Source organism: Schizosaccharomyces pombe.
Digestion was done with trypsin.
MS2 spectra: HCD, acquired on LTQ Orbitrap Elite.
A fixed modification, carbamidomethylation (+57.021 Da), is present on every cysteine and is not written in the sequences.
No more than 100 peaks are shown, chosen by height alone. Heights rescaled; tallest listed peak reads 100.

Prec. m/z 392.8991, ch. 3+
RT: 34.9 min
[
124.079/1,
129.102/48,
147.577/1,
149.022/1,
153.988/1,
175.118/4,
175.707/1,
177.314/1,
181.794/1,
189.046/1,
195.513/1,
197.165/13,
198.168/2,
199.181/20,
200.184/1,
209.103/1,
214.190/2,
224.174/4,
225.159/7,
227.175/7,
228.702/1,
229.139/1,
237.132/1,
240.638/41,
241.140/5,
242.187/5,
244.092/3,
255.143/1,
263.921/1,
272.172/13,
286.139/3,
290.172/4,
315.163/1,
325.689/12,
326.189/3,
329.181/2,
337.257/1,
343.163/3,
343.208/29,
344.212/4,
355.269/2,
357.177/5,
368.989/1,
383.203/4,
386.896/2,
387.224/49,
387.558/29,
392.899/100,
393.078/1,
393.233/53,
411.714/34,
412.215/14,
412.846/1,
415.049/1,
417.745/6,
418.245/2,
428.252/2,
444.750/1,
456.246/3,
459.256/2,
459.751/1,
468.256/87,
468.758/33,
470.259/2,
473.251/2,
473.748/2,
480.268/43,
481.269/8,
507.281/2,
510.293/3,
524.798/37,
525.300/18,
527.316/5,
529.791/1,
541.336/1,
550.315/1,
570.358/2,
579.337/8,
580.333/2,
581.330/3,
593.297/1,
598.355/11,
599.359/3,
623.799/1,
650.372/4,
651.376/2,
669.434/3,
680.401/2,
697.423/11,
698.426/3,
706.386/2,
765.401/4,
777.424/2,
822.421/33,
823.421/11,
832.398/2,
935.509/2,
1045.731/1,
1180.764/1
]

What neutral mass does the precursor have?
It is 1175.675 Da, since (m/z − 1.00728) × 3 gives that value.

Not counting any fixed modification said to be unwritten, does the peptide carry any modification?
No.

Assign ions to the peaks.
175.118: y1
199.181: LI-CO internal
200.184: LI-CO internal iso1
209.103: HA internal
214.190: a2
224.174: b2-H2O
225.159: b2-NH3
227.175: LI internal
240.638: y4²⁺
241.140: y4²⁺ iso1
242.187: b2
244.092: GDA internal
255.143: y2-NH3
272.172: y2
286.139: IGD internal
290.172: y5²⁺
325.689: y6²⁺
326.189: y6²⁺ iso1
337.257: b3-H2O
343.163: GDAV internal
343.208: y3
344.212: y3 iso1
355.269: b3
357.177: IGDA internal
383.203: y7²⁺
386.896: prec-H2O³⁺
387.224: prec-NH3³⁺
387.558: prec-NH3³⁺ iso1
392.899: prec³⁺
393.233: prec³⁺ iso1
411.714: y8²⁺
412.215: y8²⁺ iso1
417.745: b8²⁺
418.245: b8²⁺ iso1
444.750: b9-NH3²⁺
459.256: y9-H2O²⁺
468.256: y9²⁺
468.758: y9²⁺ iso1
480.268: y4
481.269: y4 iso1
510.293: b5-NH3
524.798: y10²⁺
525.300: y10²⁺ iso1
527.316: b5
570.358: a6
579.337: y5
581.330: b6-NH3
598.355: b6
599.359: b6 iso1
650.372: y6
651.376: y6 iso1
680.401: b7-NH3
697.423: b7
698.426: b7 iso1
765.401: y7
822.421: y8
823.421: y8 iso1
935.509: y9

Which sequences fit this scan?
KLIGDAVHAPR (confidence 0.99)

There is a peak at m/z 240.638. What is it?
m/z: 240.638 | Ion: y4²⁺ | Description: the last 4 residues (HAPR), charge 2+

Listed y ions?
y1, y2, y3, y4, y5, y6, y7, y8, y9 and y10.

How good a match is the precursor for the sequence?
The computed m/z is 392.8998; the error is therefore -1.7 ppm.

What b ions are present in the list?
b2, b3, b5, b6, b7 and b8.